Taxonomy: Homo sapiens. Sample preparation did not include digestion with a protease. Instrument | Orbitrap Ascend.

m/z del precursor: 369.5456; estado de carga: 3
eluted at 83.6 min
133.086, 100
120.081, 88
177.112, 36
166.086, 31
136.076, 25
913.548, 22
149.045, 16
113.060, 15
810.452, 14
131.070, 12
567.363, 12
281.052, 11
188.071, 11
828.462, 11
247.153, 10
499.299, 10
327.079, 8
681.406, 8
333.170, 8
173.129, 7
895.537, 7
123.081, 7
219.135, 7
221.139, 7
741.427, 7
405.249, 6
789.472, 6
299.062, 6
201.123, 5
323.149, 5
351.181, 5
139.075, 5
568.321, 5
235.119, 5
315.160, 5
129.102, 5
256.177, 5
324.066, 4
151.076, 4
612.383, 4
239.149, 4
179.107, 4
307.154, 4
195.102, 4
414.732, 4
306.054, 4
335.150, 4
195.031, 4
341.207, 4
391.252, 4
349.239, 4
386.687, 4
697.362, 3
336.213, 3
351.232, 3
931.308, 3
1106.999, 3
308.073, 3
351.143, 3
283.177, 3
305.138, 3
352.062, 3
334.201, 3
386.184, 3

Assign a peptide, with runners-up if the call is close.
1. RVKDLESLF (99%)

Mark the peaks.
- 120.081: b2-NH3²⁺
- 166.086: y1
- 810.452: b7-H2O
- 828.462: b7
- 499.299: b4
- 741.427: b6
- 256.177: b2
- 612.383: b5
- 239.149: b2-NH3
- 414.732: b7²⁺